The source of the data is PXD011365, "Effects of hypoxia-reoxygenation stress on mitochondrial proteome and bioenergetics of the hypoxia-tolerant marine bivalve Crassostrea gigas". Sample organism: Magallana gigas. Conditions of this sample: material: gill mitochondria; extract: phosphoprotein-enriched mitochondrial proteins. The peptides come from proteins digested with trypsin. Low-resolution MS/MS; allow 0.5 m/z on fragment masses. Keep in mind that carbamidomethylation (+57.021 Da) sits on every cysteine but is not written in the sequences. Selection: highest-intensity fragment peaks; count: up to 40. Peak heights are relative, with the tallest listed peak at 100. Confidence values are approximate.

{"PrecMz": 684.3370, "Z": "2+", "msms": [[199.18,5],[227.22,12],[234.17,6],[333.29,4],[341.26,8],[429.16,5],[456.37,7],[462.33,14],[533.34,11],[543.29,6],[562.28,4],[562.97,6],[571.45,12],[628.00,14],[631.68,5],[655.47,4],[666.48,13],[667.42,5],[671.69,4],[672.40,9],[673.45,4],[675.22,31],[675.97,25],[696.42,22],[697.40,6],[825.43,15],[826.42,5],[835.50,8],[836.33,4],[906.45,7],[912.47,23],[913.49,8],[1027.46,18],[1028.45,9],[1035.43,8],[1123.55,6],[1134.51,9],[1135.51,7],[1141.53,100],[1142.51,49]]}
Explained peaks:
234.17 y2+ +SK
333.29 y3+ +V
462.33 y4+ +E
533.34 y5+ +A
696.42 y6+ +Y
825.43 y7+ +E
912.47 y8+ +S
1027.46 y9+ +D
1141.53 y10+ +N
571.45 y10++
628.00 y11++ +I
227.22 b2+ +II
341.26 b3+ +N
456.37 b4+ +D
543.29 b5+ +S
672.40 b6+ +E
835.50 b7+ +Y
906.45 b8+ +A
1035.43 b9+ +E
1134.51 b10+ +V
1123.55 y10-H2O+
562.28 y10-H2O++
655.47 b6-NH3+
199.18 a2+
675.22 precursor-H2O++
673.45 b6+ 13C
697.40 y6+ 13C
826.42 y7+ 13C
836.33 b7+ 13C
913.49 y8+ 13C
1028.45 y9+ 13C
1135.51 b10+ 13C
1142.51 y10+ 13C
ID: IINDSEYAEVSK
Probability: 99%
Chemical formula: C59H94N14O23
Monoisotopic mass: 1366.6616 Da
Error: -1.6 ppm
Share of listed intensity explained: 88%
Cleavages seen: 10 of 11
Observed mass: 1366.659 Da